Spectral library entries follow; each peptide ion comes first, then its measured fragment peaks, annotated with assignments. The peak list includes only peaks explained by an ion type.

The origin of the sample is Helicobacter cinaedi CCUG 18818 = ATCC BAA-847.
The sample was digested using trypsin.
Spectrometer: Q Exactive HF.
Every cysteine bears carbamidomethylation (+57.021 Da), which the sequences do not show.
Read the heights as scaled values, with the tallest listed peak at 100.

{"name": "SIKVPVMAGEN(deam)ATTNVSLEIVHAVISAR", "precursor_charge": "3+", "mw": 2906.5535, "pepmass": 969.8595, "peaks": {"169.133": [12, "internal VP-CO"], "173.128": [14, "a2"], "175.119": [10, "y1"], "197.128": [20, "internal VP"], "201.124": [10, "b2"], "328.169": [13, "internal PVM"], "329.217": [18, "b3"], "333.188": [19, "y3"], "377.223": [13, "y7++"], "399.203": [12, "internal PVMA"], "410.276": [26, "b4-H2O"], "428.287": [100, "b4"], "446.272": [15, "y4"], "545.341": [18, "y5"], "585.269": [13, "internal PVMAGE"], "616.377": [34, "y6"], "753.439": [50, "y7"], "852.505": [35, "y8"], "891.002": [11, "y17++"], "965.588": [25, "y9"], "1094.630": [23, "y10"], "1142.581": [11, "y22++"], "1207.722": [14, "y11"], "1240.651": [33, "y24++"], "1294.750": [42, "y12"]}}
Match confidence: fairly confident, 85%
Close rivals: SIKVPVMAGENATTN(deam)VSLEIVHAVISAR (doubtful, 5%)

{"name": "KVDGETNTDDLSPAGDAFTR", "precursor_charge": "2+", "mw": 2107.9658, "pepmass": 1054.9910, "peaks": {"175.119": [12, "y1"], "228.170": [6, "b2"], "325.188": [8, "b3-H2O"], "343.198": [24, "b3"], "423.237": [8, "y3"], "494.273": [58, "y4"], "501.266": [9, "a5"], "529.262": [13, "b5"], "609.295": [6, "y5"], "612.299": [6, "b6-H2O"], "630.311": [6, "b6"], "666.322": [13, "y6"], "744.350": [7, "b7"], "817.384": [6, "y8-NH3"], "834.410": [100, "y8"], "921.441": [59, "y9"], "960.428": [17, "b9"], "1034.526": [49, "y10"], "1045.986": [28, "precursor-H2O++"], "1075.458": [19, "b10"], "1149.553": [33, "y11"], "1188.530": [6, "b11"], "1264.586": [25, "y12"], "1275.573": [14, "b12"], "1365.632": [22, "y13"], "1479.673": [21, "y14"], "1580.717": [28, "y15"], "1615.726": [7, "b16"], "1766.783": [22, "y17"], "1881.828": [10, "y18"]}}
Match confidence: confident, 99%

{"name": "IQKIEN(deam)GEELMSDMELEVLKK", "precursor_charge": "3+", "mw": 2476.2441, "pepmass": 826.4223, "peaks": {"102.055": [13, "immonium E"], "104.053": [25, "immonium M"], "129.102": [79, "y1-H2O"], "147.113": [19, "y1"], "225.123": [25, "b2-NH3"], "242.150": [60, "b2"], "242.186": [20, "internal KI"], "275.207": [29, "y2"], "342.202": [12, "internal LEV"], "370.243": [15, "b3"], "388.292": [30, "y3"], "431.140": [19, "internal EN(deam)GE"], "483.329": [27, "b4"], "487.360": [31, "y4"], "521.756": [19, "b9++"], "596.316": [12, "y10++"], "612.372": [19, "b5"], "616.403": [25, "y5"], "729.487": [32, "y6"], "801.363": [24, "b14-H2O++"], "858.530": [35, "y7"], "913.463": [11, "b8"], "989.578": [32, "y8"], "1024.495": [13, "b9-H2O"], "1042.506": [46, "b9"], "1104.598": [33, "y9"], "1118.565": [17, "y19++"], "1155.590": [22, "b10"], "1191.628": [100, "y10"], "1322.670": [51, "y11"], "1435.756": [12, "y12"]}}
Match confidence: fairly confident, 90%

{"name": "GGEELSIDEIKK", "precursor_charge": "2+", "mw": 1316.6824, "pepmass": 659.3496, "peaks": {"102.055": [20, "immonium E"], "115.051": [23, "b2"], "129.102": [30, "y1-H2O"], "130.086": [9, "y1-NH3"], "147.113": [15, "y1"], "173.129": [6, "internal LS-CO"], "187.071": [14, "internal GE"], "201.123": [6, "internal LS"], "241.082": [20, "internal EE-H2O"], "242.186": [8, "internal IK"], "244.093": [35, "b3"], "245.075": [10, "internal DE"], "259.093": [26, "internal EE"], "275.208": [29, "y2"], "316.114": [7, "internal GEE"], "345.140": [9, "a4"], "355.124": [10, "b4-H2O"], "358.160": [15, "internal IDE"], "373.135": [29, "b4"], "388.292": [13, "y3"], "445.193": [21, "internal SIDE"], "517.334": [14, "y4"], "528.803": [6, "y9-H2O++"], "632.361": [29, "y5"], "745.445": [24, "y6"], "832.477": [100, "y7"], "945.562": [50, "y8"], "1056.596": [7, "y9-H2O"], "1074.605": [19, "y9"]}}
Match confidence: confident, 99%

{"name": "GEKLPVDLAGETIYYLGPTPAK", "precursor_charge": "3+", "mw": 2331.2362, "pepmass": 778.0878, "peaks": {"129.102": [78, "y1-H2O"], "130.087": [16, "y1-NH3"], "136.076": [87, "immonium Y"], "147.113": [29, "y1"], "187.071": [16, "b2"], "201.124": [26, "y2-NH3"], "229.118": [14, "internal DL"], "312.154": [28, "internal PVD"], "315.202": [85, "y3"], "410.236": [13, "b4-H2O"], "425.237": [19, "internal LPVD"], "428.253": [32, "b4"], "513.306": [27, "y5"], "570.325": [100, "y6"], "683.410": [57, "y7"], "739.403": [29, "b7"], "846.470": [56, "y8"], "852.477": [18, "b8"], "923.521": [13, "b9"], "1009.535": [93, "y9"], "1122.629": [24, "y10"], "1192.615": [13, "b12-H2O"], "1223.674": [18, "y11"]}}
Match confidence: confident, 99%